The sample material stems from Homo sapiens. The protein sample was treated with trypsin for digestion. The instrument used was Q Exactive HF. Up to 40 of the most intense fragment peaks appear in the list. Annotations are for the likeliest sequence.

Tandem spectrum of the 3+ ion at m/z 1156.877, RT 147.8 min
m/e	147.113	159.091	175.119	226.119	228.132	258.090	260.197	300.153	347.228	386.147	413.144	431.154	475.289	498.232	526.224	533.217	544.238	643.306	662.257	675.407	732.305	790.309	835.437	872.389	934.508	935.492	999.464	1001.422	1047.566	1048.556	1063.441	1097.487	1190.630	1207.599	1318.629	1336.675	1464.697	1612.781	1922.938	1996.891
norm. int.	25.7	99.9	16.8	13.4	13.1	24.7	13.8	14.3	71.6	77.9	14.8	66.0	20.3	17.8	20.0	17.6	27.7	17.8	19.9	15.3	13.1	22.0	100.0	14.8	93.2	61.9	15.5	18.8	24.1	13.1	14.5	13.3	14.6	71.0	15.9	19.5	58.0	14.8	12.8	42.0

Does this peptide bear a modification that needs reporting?
Yes (carbamidomethylation on C15, carbamidomethylation on C20 and carbamidomethylation on C23).

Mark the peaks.
147.11 is y(1) | 260.20 is y(2) | 347.23 is y(3) | 475.29 is y(4) | 675.41 is y(6) | 835.44 is y(7) | 934.51 is y(8) | 1047.57 is y(9) | 1207.60 is y(10) | 1464.70 is y(12) | 1996.89 is y(16) | 1612.78 is y(27)^2 | 431.15 is b(3) | 544.24 is b(4) | 643.31 is b(5) | 872.39 is b(7) | 1001.42 is b(8) | 1318.63 is y(11)-17 | 413.14 is b(3)-18 | 526.22 is b(4)-18 | 258.09 is PC[+57.0215] internal | 300.15 is EGL internal | 386.15 is PC[+57.0215]Q internal | 533.22 is PC[+57.0215]QF internal | 662.26 is PC[+57.0215]QFE internal | 159.09 is imm W

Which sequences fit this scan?
EDWIVDNEGLTSLPC[+57.0215]QFEQC[+57.0215]IVC[+57.0215]SLQSLK (prob. 99%)

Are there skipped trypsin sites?
Zero missed sites.